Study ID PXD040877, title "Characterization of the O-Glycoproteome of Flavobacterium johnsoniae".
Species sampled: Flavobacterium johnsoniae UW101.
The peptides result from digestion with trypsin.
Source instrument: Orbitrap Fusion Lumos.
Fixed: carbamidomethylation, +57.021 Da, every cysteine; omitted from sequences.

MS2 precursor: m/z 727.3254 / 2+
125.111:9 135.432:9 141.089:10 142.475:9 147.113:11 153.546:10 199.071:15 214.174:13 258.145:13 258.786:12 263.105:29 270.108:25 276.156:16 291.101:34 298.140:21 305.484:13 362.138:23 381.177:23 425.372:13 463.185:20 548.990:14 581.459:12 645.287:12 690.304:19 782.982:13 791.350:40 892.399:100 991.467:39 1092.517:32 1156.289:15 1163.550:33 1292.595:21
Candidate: M(+15.99)E(+14.02)ATVTTANNDEK 0.90
Modifications: oxidation on M1 and methylation on E2
Elemental formula: C57H96N16O26S
Precursor mass error: -2.7 ppm
Explained intensity: 65%
Backbone bonds with an ion: 8 of 12
Protein: Cytochrome c oxidase, subunit III (Fjoh_1660, A5FJD2)
Measured neutral mass: 1452.636 Da
Order not fixed by the main ion series: M1-E2, A8-D11
What each peak is:
m/z 892.399: y8
m/z 791.350: y7
m/z 991.467: y9
m/z 291.101: b2
m/z 1163.550: y11
m/z 1092.517: y10
m/z 263.105: a2
m/z 362.138: b3
m/z 298.140: b3-CH4SO
m/z 463.185: b4
m/z 690.304: y6
m/z 276.156: y2
m/z 258.145: y2-H2O
m/z 645.287: b6-H2O
m/z 147.113: y1